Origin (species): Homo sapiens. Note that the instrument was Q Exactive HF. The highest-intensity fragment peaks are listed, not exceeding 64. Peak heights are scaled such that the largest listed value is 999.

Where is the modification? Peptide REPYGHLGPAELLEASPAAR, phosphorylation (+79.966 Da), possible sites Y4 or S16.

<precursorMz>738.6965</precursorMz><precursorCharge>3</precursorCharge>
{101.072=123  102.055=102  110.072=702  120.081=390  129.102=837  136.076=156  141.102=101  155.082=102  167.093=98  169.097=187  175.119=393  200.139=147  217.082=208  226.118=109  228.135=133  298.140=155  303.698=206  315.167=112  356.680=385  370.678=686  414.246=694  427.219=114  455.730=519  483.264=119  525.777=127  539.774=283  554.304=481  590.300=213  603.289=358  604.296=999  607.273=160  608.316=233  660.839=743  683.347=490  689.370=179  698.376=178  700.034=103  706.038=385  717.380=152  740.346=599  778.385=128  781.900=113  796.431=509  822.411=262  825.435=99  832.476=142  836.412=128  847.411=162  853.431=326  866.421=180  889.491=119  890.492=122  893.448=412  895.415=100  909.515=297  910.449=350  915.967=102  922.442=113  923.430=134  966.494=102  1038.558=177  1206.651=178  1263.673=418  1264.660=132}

The site that agrees with b6²⁺ at 370.678, b12²⁺ at 660.839 and b6 at 740.346 is S16 and not Y4. So it is S16: REPYGHLGPAELLEAS[Phospho]PAAR.

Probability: 0.99
Assignments: Imm-E at 102.055 | Imm-H at 110.072 | Imm-Y at 136.076 | internal PA-CO at 141.102 | internal GP at 155.082 | internal PA at 169.097 | y1 at 175.119 | internal GPA at 226.118 | internal PAE at 298.140 | b6²⁺ at 370.678 | y4 at 414.246 | b7²⁺ at 427.219 | b8²⁺ at 455.730 | y5-H3PO4 at 483.264 | b10²⁺ at 539.774 | y6-H3PO4 at 554.304 | b5 at 603.289 | b11²⁺ at 604.296 | b12²⁺ at 660.839 | y7-H3PO4 at 683.347 | precursor-H3PO4³⁺ at 706.038 | b13²⁺ at 717.380 | b6 at 740.346 | b14²⁺ at 781.900 | y8-H3PO4 at 796.431 | a7 at 825.435 | b7-NH3 at 836.412 | b7 at 853.431 | y9-H3PO4 at 909.515 | b8 at 910.449 | y10-H3PO4 at 1038.558 | y12-H3PO4 at 1206.651 | y13-H3PO4 at 1263.673 | y13-H3PO4 M+1 at 1264.660